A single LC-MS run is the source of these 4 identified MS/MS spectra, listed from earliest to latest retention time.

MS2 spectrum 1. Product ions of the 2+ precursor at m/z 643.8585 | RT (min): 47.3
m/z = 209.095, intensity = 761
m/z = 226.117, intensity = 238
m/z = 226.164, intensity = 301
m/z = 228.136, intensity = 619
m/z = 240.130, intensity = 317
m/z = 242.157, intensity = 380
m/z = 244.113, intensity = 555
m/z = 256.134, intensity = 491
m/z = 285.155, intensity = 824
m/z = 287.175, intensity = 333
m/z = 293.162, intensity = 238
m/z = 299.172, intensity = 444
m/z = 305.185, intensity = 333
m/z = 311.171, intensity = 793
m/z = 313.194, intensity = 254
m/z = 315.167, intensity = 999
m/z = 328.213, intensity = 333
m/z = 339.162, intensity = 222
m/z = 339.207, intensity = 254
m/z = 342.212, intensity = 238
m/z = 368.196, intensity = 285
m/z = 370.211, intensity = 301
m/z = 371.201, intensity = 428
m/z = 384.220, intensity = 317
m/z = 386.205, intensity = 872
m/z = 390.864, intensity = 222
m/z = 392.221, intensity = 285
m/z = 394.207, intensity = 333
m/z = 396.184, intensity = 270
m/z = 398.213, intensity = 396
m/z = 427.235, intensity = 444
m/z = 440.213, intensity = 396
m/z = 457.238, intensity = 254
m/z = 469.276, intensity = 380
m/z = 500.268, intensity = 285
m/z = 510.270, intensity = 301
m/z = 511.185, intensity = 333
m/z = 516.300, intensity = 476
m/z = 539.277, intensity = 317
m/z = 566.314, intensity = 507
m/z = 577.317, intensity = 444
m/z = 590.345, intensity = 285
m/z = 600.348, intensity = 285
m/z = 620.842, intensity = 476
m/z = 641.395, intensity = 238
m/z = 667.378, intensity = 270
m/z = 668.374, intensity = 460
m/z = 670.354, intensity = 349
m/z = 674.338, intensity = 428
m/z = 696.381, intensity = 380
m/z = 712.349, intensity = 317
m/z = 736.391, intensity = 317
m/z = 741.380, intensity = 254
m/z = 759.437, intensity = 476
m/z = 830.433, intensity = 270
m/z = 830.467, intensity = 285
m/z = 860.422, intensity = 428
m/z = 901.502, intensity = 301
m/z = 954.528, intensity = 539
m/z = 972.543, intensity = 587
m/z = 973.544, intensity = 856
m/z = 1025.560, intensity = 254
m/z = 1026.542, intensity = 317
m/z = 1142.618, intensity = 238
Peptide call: DKAAAAAAALQAKS
Certainty: 99%
Marked peaks:
m/z = 209.095, intensity = 761, assignment = ?
m/z = 226.117, intensity = 238, assignment = b2-H2O
m/z = 226.164, intensity = 301, assignment = ?
m/z = 228.136, intensity = 619, assignment = ?
m/z = 240.130, intensity = 317, assignment = ?
m/z = 242.157, intensity = 380, assignment = ?
m/z = 244.113, intensity = 555, assignment = ?
m/z = 256.134, intensity = 491, assignment = ?
m/z = 285.155, intensity = 824, assignment = internal AAAA
m/z = 287.175, intensity = 333, assignment = a3
m/z = 293.162, intensity = 238, assignment = ?
m/z = 299.172, intensity = 444, assignment = ?
m/z = 305.185, intensity = 333, assignment = y3
m/z = 311.171, intensity = 793, assignment = ?
m/z = 313.194, intensity = 254, assignment = ?
m/z = 315.167, intensity = 999, assignment = b3
m/z = 328.213, intensity = 333, assignment = ?
m/z = 339.162, intensity = 222, assignment = ?
m/z = 339.207, intensity = 254, assignment = ?
m/z = 342.212, intensity = 238, assignment = internal KAAA
m/z = 368.196, intensity = 285, assignment = b4-H2O
m/z = 370.211, intensity = 301, assignment = ?
m/z = 371.201, intensity = 428, assignment = b9++
m/z = 384.220, intensity = 317, assignment = ?
m/z = 386.205, intensity = 872, assignment = b4
m/z = 390.864, intensity = 222, assignment = ?
m/z = 392.221, intensity = 285, assignment = ?
m/z = 394.207, intensity = 333, assignment = ?
m/z = 396.184, intensity = 270, assignment = ?
m/z = 398.213, intensity = 396, assignment = ?
m/z = 427.235, intensity = 444, assignment = ?
m/z = 440.213, intensity = 396, assignment = b5-NH3
m/z = 457.238, intensity = 254, assignment = b5
m/z = 469.276, intensity = 380, assignment = ?
m/z = 500.268, intensity = 285, assignment = ?
m/z = 510.270, intensity = 301, assignment = b6-H2O
m/z = 511.185, intensity = 333, assignment = ?
m/z = 516.300, intensity = 476, assignment = ?
m/z = 539.277, intensity = 317, assignment = ?
m/z = 566.314, intensity = 507, assignment = ?
m/z = 577.317, intensity = 444, assignment = ?
m/z = 590.345, intensity = 285, assignment = ?
m/z = 600.348, intensity = 285, assignment = ?
m/z = 620.842, intensity = 476, assignment = ?
m/z = 641.395, intensity = 238, assignment = ?
m/z = 667.378, intensity = 270, assignment = ?
m/z = 668.374, intensity = 460, assignment = ?
m/z = 670.354, intensity = 349, assignment = b8
m/z = 674.338, intensity = 428, assignment = ?
m/z = 696.381, intensity = 380, assignment = ?
m/z = 712.349, intensity = 317, assignment = ?
m/z = 736.391, intensity = 317, assignment = ?
m/z = 741.380, intensity = 254, assignment = b9
m/z = 759.437, intensity = 476, assignment = y8
m/z = 830.433, intensity = 270, assignment = ?
m/z = 830.467, intensity = 285, assignment = y9
m/z = 860.422, intensity = 428, assignment = ?
m/z = 901.502, intensity = 301, assignment = y10
m/z = 954.528, intensity = 539, assignment = y11-H2O
m/z = 972.543, intensity = 587, assignment = y11
m/z = 973.544, intensity = 856, assignment = ?
m/z = 1025.560, intensity = 254, assignment = y12-H2O
m/z = 1026.542, intensity = 317, assignment = y12-NH3
m/z = 1142.618, intensity = 238, assignment = ?

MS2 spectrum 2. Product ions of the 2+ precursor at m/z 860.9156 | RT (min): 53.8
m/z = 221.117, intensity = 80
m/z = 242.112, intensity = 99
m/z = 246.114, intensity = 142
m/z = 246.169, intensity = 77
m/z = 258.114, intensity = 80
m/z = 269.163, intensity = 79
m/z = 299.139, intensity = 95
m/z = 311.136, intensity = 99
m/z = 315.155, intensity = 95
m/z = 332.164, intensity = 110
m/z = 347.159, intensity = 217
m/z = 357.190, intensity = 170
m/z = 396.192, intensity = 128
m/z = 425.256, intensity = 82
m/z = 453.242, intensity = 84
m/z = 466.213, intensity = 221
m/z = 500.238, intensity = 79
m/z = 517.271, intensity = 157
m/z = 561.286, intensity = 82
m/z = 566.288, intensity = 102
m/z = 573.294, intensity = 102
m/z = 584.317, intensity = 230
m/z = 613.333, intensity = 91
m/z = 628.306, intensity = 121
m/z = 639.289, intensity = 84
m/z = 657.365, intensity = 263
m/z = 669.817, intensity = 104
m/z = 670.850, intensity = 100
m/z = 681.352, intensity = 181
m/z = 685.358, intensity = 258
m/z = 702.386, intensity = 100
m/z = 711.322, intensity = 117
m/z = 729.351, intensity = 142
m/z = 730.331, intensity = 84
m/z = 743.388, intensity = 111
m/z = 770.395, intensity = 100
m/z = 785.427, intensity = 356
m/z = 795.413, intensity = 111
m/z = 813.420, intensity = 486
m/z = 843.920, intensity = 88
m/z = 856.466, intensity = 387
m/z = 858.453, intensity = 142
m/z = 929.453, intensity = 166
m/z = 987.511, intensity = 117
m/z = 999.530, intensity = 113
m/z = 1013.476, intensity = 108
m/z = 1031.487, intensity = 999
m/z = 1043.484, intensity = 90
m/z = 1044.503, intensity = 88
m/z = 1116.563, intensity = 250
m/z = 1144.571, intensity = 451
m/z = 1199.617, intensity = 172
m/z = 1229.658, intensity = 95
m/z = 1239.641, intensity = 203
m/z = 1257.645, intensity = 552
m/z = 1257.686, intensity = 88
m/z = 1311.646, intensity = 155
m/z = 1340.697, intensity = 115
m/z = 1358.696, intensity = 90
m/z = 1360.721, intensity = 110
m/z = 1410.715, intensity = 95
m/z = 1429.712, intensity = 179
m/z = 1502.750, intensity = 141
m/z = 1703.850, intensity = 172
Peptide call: DAAKNQVAMNPTNTVF
Certainty: 90%
Marked peaks:
m/z = 221.117, intensity = 80, assignment = ?
m/z = 242.112, intensity = 99, assignment = ?
m/z = 246.114, intensity = 142, assignment = ?
m/z = 246.169, intensity = 77, assignment = ?
m/z = 258.114, intensity = 80, assignment = b3
m/z = 269.163, intensity = 79, assignment = ?
m/z = 299.139, intensity = 95, assignment = ?
m/z = 311.136, intensity = 99, assignment = ?
m/z = 315.155, intensity = 95, assignment = ?
m/z = 332.164, intensity = 110, assignment = ?
m/z = 347.159, intensity = 217, assignment = ?
m/z = 357.190, intensity = 170, assignment = ?
m/z = 396.192, intensity = 128, assignment = ?
m/z = 425.256, intensity = 82, assignment = ?
m/z = 453.242, intensity = 84, assignment = ?
m/z = 466.213, intensity = 221, assignment = ?
m/z = 500.238, intensity = 79, assignment = b5
m/z = 517.271, intensity = 157, assignment = ?
m/z = 561.286, intensity = 82, assignment = ?
m/z = 566.288, intensity = 102, assignment = ?
m/z = 573.294, intensity = 102, assignment = ?
m/z = 584.317, intensity = 230, assignment = ?
m/z = 613.333, intensity = 91, assignment = ?
m/z = 628.306, intensity = 121, assignment = b6
m/z = 639.289, intensity = 84, assignment = ?
m/z = 657.365, intensity = 263, assignment = ?
m/z = 669.817, intensity = 104, assignment = b13-NH3++
m/z = 670.850, intensity = 100, assignment = ?
m/z = 681.352, intensity = 181, assignment = ?
m/z = 685.358, intensity = 258, assignment = ?
m/z = 702.386, intensity = 100, assignment = ?
m/z = 711.322, intensity = 117, assignment = ?
m/z = 729.351, intensity = 142, assignment = ?
m/z = 730.331, intensity = 84, assignment = ?
m/z = 743.388, intensity = 111, assignment = ?
m/z = 770.395, intensity = 100, assignment = ?
m/z = 785.427, intensity = 356, assignment = ?
m/z = 795.413, intensity = 111, assignment = ?
m/z = 813.420, intensity = 486, assignment = ?
m/z = 843.920, intensity = 88, assignment = ?
m/z = 856.466, intensity = 387, assignment = ?
m/z = 858.453, intensity = 142, assignment = ?
m/z = 929.453, intensity = 166, assignment = b9
m/z = 987.511, intensity = 117, assignment = ?
m/z = 999.530, intensity = 113, assignment = ?
m/z = 1013.476, intensity = 108, assignment = ?
m/z = 1031.487, intensity = 999, assignment = ?
m/z = 1043.484, intensity = 90, assignment = b10
m/z = 1044.503, intensity = 88, assignment = ?
m/z = 1116.563, intensity = 250, assignment = ?
m/z = 1144.571, intensity = 451, assignment = ?
m/z = 1199.617, intensity = 172, assignment = ?
m/z = 1229.658, intensity = 95, assignment = ?
m/z = 1239.641, intensity = 203, assignment = ?
m/z = 1257.645, intensity = 552, assignment = ?
m/z = 1257.686, intensity = 88, assignment = ?
m/z = 1311.646, intensity = 155, assignment = ?
m/z = 1340.697, intensity = 115, assignment = ?
m/z = 1358.696, intensity = 90, assignment = ?
m/z = 1360.721, intensity = 110, assignment = ?
m/z = 1410.715, intensity = 95, assignment = ?
m/z = 1429.712, intensity = 179, assignment = ?
m/z = 1502.750, intensity = 141, assignment = ?
m/z = 1703.850, intensity = 172, assignment = ?

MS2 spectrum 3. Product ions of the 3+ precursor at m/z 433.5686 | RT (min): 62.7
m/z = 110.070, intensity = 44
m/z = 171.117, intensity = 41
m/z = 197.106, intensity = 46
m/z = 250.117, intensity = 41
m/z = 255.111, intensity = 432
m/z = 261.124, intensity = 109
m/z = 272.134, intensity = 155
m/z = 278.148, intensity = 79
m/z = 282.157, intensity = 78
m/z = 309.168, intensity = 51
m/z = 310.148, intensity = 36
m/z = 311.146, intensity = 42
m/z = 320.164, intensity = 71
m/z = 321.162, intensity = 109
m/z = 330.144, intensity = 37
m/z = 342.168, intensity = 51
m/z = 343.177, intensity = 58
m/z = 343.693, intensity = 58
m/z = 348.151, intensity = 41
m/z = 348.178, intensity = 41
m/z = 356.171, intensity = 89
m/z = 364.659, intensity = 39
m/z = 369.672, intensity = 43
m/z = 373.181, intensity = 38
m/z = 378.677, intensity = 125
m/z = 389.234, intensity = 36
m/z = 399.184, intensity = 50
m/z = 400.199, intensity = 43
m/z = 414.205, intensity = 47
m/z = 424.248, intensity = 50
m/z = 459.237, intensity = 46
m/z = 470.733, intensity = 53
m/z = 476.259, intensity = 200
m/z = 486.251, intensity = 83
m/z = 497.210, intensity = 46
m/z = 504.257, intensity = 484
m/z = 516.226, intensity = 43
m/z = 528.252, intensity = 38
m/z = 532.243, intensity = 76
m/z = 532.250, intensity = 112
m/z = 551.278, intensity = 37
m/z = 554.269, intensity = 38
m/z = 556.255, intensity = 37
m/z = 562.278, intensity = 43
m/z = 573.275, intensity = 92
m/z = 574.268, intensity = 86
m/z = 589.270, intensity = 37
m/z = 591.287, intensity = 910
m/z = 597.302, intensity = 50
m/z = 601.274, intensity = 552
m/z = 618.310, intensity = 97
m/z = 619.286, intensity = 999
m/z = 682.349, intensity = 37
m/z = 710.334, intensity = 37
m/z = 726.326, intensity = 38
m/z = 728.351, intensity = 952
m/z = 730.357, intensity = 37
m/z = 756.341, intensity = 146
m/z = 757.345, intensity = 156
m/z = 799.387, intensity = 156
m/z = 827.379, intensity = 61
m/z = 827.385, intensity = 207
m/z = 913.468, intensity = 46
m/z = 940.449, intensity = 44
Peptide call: DRPYSHALVAGI
Certainty: 99%
Marked peaks:
m/z = 110.070, intensity = 44, assignment = imm H
m/z = 171.117, intensity = 41, assignment = ?
m/z = 197.106, intensity = 46, assignment = ?
m/z = 250.117, intensity = 41, assignment = ?
m/z = 255.111, intensity = 432, assignment = b2-NH3
m/z = 261.124, intensity = 109, assignment = ?
m/z = 272.134, intensity = 155, assignment = b2
m/z = 278.148, intensity = 79, assignment = ?
m/z = 282.157, intensity = 78, assignment = ?
m/z = 309.168, intensity = 51, assignment = ?
m/z = 310.148, intensity = 36, assignment = b5++
m/z = 311.146, intensity = 42, assignment = ?
m/z = 320.164, intensity = 71, assignment = ?
m/z = 321.162, intensity = 109, assignment = ?
m/z = 330.144, intensity = 37, assignment = ?
m/z = 342.168, intensity = 51, assignment = ?
m/z = 343.177, intensity = 58, assignment = ?
m/z = 343.693, intensity = 58, assignment = ?
m/z = 348.151, intensity = 41, assignment = ?
m/z = 348.178, intensity = 41, assignment = ?
m/z = 356.171, intensity = 89, assignment = ?
m/z = 364.659, intensity = 39, assignment = ?
m/z = 369.672, intensity = 43, assignment = b6-H2O++
m/z = 373.181, intensity = 38, assignment = ?
m/z = 378.677, intensity = 125, assignment = b6++
m/z = 389.234, intensity = 36, assignment = ?
m/z = 399.184, intensity = 50, assignment = ?
m/z = 400.199, intensity = 43, assignment = ?
m/z = 414.205, intensity = 47, assignment = ?
m/z = 424.248, intensity = 50, assignment = ?
m/z = 459.237, intensity = 46, assignment = ?
m/z = 470.733, intensity = 53, assignment = b8++
m/z = 476.259, intensity = 200, assignment = ?
m/z = 486.251, intensity = 83, assignment = ?
m/z = 497.210, intensity = 46, assignment = ?
m/z = 504.257, intensity = 484, assignment = a4
m/z = 516.226, intensity = 43, assignment = ?
m/z = 528.252, intensity = 38, assignment = ?
m/z = 532.243, intensity = 76, assignment = ?
m/z = 532.250, intensity = 112, assignment = b4
m/z = 551.278, intensity = 37, assignment = ?
m/z = 554.269, intensity = 38, assignment = ?
m/z = 556.255, intensity = 37, assignment = ?
m/z = 562.278, intensity = 43, assignment = ?
m/z = 573.275, intensity = 92, assignment = ?
m/z = 574.268, intensity = 86, assignment = ?
m/z = 589.270, intensity = 37, assignment = ?
m/z = 591.287, intensity = 910, assignment = a5
m/z = 597.302, intensity = 50, assignment = ?
m/z = 601.274, intensity = 552, assignment = b5-H2O
m/z = 618.310, intensity = 97, assignment = ?
m/z = 619.286, intensity = 999, assignment = b5
m/z = 682.349, intensity = 37, assignment = ?
m/z = 710.334, intensity = 37, assignment = ?
m/z = 726.326, intensity = 38, assignment = ?
m/z = 728.351, intensity = 952, assignment = a6
m/z = 730.357, intensity = 37, assignment = ?
m/z = 756.341, intensity = 146, assignment = b6
m/z = 757.345, intensity = 156, assignment = ?
m/z = 799.387, intensity = 156, assignment = a7
m/z = 827.379, intensity = 61, assignment = b7
m/z = 827.385, intensity = 207, assignment = ?
m/z = 913.468, intensity = 46, assignment = ?
m/z = 940.449, intensity = 44, assignment = b8

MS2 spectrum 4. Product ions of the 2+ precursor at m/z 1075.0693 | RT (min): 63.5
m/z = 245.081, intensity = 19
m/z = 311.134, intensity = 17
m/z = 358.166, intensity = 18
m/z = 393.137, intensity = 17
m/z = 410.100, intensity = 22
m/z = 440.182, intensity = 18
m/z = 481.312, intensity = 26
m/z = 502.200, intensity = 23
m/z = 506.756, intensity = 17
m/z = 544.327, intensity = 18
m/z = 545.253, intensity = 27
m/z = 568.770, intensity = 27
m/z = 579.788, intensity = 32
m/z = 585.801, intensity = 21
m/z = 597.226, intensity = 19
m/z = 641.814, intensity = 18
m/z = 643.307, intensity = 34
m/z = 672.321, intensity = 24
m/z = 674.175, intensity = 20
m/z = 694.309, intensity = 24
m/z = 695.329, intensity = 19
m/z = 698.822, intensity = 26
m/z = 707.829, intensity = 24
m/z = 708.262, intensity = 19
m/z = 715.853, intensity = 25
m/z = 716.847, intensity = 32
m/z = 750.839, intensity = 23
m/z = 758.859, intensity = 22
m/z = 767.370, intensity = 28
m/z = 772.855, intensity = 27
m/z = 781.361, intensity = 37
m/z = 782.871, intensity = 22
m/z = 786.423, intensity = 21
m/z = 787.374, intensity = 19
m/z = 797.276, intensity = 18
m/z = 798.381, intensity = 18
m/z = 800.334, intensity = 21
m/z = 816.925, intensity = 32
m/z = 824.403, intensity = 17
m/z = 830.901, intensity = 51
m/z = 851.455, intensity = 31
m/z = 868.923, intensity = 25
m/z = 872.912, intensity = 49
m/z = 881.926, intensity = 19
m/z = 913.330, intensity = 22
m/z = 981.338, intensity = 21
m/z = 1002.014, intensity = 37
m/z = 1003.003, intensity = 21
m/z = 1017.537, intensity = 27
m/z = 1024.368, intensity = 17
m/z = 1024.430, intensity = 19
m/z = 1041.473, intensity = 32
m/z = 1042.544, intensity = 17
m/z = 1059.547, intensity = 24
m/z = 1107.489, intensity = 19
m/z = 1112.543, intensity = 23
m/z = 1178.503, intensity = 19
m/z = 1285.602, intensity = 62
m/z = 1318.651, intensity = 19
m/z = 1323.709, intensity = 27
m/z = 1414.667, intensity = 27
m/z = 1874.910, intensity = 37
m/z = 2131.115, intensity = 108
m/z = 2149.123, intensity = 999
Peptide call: DEINKRTNAENEFVTIKK
Certainty: 99%
Marked peaks:
m/z = 245.081, intensity = 19, assignment = b2
m/z = 311.134, intensity = 17, assignment = ?
m/z = 358.166, intensity = 18, assignment = b3
m/z = 393.137, intensity = 17, assignment = ?
m/z = 410.100, intensity = 22, assignment = ?
m/z = 440.182, intensity = 18, assignment = ?
m/z = 481.312, intensity = 26, assignment = ?
m/z = 502.200, intensity = 23, assignment = ?
m/z = 506.756, intensity = 17, assignment = ?
m/z = 544.327, intensity = 18, assignment = ?
m/z = 545.253, intensity = 27, assignment = ?
m/z = 568.770, intensity = 27, assignment = ?
m/z = 579.788, intensity = 32, assignment = ?
m/z = 585.801, intensity = 21, assignment = ?
m/z = 597.226, intensity = 19, assignment = ?
m/z = 641.814, intensity = 18, assignment = ?
m/z = 643.307, intensity = 34, assignment = b11++
m/z = 672.321, intensity = 24, assignment = ?
m/z = 674.175, intensity = 20, assignment = ?
m/z = 694.309, intensity = 24, assignment = ?
m/z = 695.329, intensity = 19, assignment = ?
m/z = 698.822, intensity = 26, assignment = b12-H2O++
m/z = 707.829, intensity = 24, assignment = b12++
m/z = 708.262, intensity = 19, assignment = ?
m/z = 715.853, intensity = 25, assignment = ?
m/z = 716.847, intensity = 32, assignment = ?
m/z = 750.839, intensity = 23, assignment = ?
m/z = 758.859, intensity = 22, assignment = ?
m/z = 767.370, intensity = 28, assignment = ?
m/z = 772.855, intensity = 27, assignment = b13-NH3++
m/z = 781.361, intensity = 37, assignment = b13++
m/z = 782.871, intensity = 22, assignment = ?
m/z = 786.423, intensity = 21, assignment = ?
m/z = 787.374, intensity = 19, assignment = ?
m/z = 797.276, intensity = 18, assignment = ?
m/z = 798.381, intensity = 18, assignment = ?
m/z = 800.334, intensity = 21, assignment = ?
m/z = 816.925, intensity = 32, assignment = ?
m/z = 824.403, intensity = 17, assignment = ?
m/z = 830.901, intensity = 51, assignment = b14++
m/z = 851.455, intensity = 31, assignment = ?
m/z = 868.923, intensity = 25, assignment = ?
m/z = 872.912, intensity = 49, assignment = b15-NH3++
m/z = 881.926, intensity = 19, assignment = ?
m/z = 913.330, intensity = 22, assignment = ?
m/z = 981.338, intensity = 21, assignment = ?
m/z = 1002.014, intensity = 37, assignment = b17++
m/z = 1003.003, intensity = 21, assignment = ?
m/z = 1017.537, intensity = 27, assignment = y17++
m/z = 1024.368, intensity = 17, assignment = ?
m/z = 1024.430, intensity = 19, assignment = ?
m/z = 1041.473, intensity = 32, assignment = ?
m/z = 1042.544, intensity = 17, assignment = b9
m/z = 1059.547, intensity = 24, assignment = ?
m/z = 1107.489, intensity = 19, assignment = ?
m/z = 1112.543, intensity = 23, assignment = ?
m/z = 1178.503, intensity = 19, assignment = ?
m/z = 1285.602, intensity = 62, assignment = b11
m/z = 1318.651, intensity = 19, assignment = ?
m/z = 1323.709, intensity = 27, assignment = ?
m/z = 1414.667, intensity = 27, assignment = b12
m/z = 1874.910, intensity = 37, assignment = b16
m/z = 2131.115, intensity = 108, assignment = ?
m/z = 2149.123, intensity = 999, assignment = parent

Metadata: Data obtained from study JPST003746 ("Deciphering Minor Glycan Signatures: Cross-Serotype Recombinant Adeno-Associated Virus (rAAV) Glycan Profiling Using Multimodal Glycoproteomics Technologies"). rAAV preparations enriched with Urtica dioica lectin at protein level, optionally Asp-N digested and glycopeptides re-enriched with UDA; LC-MS/MS on timsTOF fleX for glycopeptide identification. Recorded for this sample: organism: adeno-associated virus (recombinant vector); strain: AAV serotype 5; material: purified recombinant AAV vector preparation. For digestion, Asp-N was used. These spectra were measured on timsTOF fleX MALDI-2.